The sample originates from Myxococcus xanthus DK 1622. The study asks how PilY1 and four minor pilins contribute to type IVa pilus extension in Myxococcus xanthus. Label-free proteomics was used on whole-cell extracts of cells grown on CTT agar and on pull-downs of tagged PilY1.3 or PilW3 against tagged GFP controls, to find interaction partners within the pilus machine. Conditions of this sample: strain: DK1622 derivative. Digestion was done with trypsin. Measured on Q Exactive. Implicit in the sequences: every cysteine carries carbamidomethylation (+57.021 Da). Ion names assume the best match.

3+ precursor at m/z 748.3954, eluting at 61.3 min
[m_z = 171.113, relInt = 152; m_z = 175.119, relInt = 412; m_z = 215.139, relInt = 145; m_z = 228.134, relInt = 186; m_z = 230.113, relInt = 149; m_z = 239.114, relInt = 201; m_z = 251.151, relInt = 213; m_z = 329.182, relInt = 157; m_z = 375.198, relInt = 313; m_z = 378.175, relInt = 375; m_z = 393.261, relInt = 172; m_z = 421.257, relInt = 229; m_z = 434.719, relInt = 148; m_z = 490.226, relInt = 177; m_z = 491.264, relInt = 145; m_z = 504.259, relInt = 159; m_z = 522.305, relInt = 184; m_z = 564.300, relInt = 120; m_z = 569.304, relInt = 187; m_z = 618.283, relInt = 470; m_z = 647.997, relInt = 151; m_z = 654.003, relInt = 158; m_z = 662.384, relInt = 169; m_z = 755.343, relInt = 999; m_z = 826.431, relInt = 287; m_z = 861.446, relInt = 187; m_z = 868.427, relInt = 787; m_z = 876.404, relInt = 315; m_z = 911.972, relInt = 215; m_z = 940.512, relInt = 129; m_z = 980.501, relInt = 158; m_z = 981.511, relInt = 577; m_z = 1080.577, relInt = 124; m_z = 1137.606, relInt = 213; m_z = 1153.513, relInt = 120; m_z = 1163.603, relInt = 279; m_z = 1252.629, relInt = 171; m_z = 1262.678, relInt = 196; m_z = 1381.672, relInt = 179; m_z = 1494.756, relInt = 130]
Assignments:
- y6, 755.343
- y7, 868.427
- y8, 981.511
- y5, 618.283
- y1, 175.119
- y6++, 378.175
- y3, 375.198
- b12, 1163.603
- b4, 421.257
- y17++, 911.972
- internal IH, 251.151
- y10, 1137.606
- internal HT, 239.114
- b13, 1262.678
- y10++, 569.304
- y16++, 861.446
- internal AGV, 228.134
- b5, 522.305
- y12, 1381.672
- y4, 490.226
- a4, 393.261
- y11, 1252.629
- y18+++, 654.003
- y18++, 980.501
- internal TAGV, 329.182
- b2, 171.113
- internal TAG, 230.113
- y7++, 434.719
- y8++, 491.264
- y13, 1494.756
- y9, 1080.577
Leading candidate: GIIHTAGVLEDGVILHQDAER
ID confidence: 99%
PTMs: none
Elemental formula: C97H159N29O32
Calculated monoisotopic mass: 2242.1706 Da
Protein match: Polyketide synthase (MXAN_4297, Q1D4F1)
Taxon: Myxococcus xanthus
Neutral mass: 2242.164 Da
Order not shown by the fragments: G1-I2, A6-V8, A19-E20